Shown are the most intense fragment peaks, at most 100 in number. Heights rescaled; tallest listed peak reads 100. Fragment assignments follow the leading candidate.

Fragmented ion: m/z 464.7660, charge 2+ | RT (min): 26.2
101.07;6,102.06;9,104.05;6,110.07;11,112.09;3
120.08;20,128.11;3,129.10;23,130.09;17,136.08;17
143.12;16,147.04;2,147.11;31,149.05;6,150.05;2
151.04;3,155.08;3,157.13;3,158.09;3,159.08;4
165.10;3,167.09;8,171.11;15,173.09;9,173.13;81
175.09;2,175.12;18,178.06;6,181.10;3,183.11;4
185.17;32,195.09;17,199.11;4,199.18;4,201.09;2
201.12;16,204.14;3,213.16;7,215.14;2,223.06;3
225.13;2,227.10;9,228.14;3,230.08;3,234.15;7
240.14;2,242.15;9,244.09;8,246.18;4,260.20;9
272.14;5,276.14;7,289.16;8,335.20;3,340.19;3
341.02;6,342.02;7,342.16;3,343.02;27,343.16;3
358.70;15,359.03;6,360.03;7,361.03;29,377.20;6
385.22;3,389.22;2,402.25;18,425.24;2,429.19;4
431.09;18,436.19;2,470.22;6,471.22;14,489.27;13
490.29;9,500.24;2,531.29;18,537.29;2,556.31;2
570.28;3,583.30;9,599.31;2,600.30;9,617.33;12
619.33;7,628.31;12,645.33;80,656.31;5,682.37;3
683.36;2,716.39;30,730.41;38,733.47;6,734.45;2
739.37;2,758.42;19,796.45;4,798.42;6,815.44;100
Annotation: 102.06 imm(E); 112.09 imm(R-NH3); 143.12 a(2); 158.09 y(1)-NH3; 171.11 b(2); 175.12 y(1); 272.14 y(2)-NH3; 289.16 y(2); 385.22 y(3)-NH3; 402.25 y(3); 471.22 NEIN internal; 531.29 y(4); 628.31 y(5)-NH3; 645.33 y(5); 758.42 y(6); 798.42 y(7)-NH3; 815.44 y(7)
Top candidate: IGINEINR
Chance of being right: 0.99
Also possible: none found
Chemical formula: C39H69N13O13
Theoretical neutral mass: 927.5138 Da
Precursor error: +3.9 ppm
Backbone bonds with an ion: 7 of 7
Taxon: Saccharomyces cerevisiae

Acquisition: Species sampled: Saccharomyces cerevisiae. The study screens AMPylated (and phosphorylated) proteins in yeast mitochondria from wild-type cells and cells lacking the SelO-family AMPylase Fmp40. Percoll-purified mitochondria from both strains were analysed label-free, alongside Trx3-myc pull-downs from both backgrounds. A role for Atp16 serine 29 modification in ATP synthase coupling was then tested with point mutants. Digestion protease: trypsin. Frag. method: HCD.